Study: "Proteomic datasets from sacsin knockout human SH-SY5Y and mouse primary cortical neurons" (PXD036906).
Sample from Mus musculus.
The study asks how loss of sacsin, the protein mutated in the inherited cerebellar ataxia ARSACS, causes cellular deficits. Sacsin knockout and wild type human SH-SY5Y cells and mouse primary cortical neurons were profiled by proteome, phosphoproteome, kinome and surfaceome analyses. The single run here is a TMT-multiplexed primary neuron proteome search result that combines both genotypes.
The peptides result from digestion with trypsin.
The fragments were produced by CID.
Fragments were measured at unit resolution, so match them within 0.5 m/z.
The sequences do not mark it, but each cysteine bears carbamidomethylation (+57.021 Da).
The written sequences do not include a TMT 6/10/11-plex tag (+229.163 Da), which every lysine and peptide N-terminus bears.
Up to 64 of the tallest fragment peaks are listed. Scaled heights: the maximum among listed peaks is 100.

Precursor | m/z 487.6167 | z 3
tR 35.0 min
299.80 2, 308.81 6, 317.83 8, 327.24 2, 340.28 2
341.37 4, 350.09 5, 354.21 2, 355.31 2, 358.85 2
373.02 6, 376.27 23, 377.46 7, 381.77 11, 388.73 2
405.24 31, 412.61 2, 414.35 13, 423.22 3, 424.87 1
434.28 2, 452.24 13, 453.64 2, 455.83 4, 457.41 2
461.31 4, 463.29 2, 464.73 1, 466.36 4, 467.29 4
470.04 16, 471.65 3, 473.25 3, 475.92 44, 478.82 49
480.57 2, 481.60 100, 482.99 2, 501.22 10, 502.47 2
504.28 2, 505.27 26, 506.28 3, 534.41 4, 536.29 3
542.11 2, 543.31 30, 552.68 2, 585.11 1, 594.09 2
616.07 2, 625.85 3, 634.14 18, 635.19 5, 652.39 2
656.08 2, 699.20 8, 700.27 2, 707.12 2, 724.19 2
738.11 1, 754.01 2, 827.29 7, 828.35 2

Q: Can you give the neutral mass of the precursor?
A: Neutral mass: 1459.828 Da; formula: (m/z − 1.00728) × 3.

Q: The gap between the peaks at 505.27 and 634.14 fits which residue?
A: Observed difference: 128.87. Matching residue: glutamate (E). Residue mass: 129.04.

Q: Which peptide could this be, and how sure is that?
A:
#1 ISAPTQEEK, 0.98

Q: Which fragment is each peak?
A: y1 376.27 | y1+i 377.46 | y4^2 381.77 | b6-H2O^2 405.24 | b6^2 414.35 | b7-H2O^2 or b7-NH3^2 470.04 | a3 473.25 | b7^2 478.82 | p-H2O^3 481.60 | b3 501.22 | y2 505.27 | y2+i 506.28 | b8^2 543.31 | y3 634.14 | y3+i 635.19 | b5 699.20 | b5+i 700.27 | b6 827.29 | b6+i 828.35

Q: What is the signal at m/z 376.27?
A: Peak m/z 376.27 -> y1: the last residue (K), charge 1+.

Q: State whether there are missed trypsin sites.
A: None present.

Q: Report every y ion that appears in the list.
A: y1, y2, y3 and y4.